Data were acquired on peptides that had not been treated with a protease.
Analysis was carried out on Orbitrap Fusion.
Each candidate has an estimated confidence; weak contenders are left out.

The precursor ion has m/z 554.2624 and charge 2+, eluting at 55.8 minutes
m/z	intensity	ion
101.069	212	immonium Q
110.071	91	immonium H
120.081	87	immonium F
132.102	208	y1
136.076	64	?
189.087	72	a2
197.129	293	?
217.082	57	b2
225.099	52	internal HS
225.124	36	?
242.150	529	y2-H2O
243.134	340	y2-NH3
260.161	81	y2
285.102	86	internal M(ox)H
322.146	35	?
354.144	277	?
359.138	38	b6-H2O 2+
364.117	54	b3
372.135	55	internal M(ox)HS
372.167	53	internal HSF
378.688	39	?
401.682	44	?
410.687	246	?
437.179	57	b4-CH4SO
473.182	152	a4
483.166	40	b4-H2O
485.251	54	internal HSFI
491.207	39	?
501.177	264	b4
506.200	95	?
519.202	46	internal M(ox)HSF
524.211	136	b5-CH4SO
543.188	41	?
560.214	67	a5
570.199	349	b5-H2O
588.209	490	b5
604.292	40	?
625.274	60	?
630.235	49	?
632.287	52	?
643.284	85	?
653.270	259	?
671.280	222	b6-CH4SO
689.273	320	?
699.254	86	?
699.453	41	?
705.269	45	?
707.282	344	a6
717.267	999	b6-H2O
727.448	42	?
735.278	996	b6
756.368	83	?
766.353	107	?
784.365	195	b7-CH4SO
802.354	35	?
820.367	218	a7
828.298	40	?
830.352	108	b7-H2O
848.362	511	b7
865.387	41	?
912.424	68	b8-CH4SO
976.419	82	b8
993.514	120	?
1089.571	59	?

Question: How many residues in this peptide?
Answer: It contains 9 residues.

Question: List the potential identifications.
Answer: SEM(ox)HSFIQI
ID confidence: 99%

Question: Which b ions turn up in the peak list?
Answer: b2, b3, b4, b5, b6, b7 and b8.

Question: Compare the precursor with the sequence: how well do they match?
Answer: Calc. m/z 554.2606, error +3.2 ppm.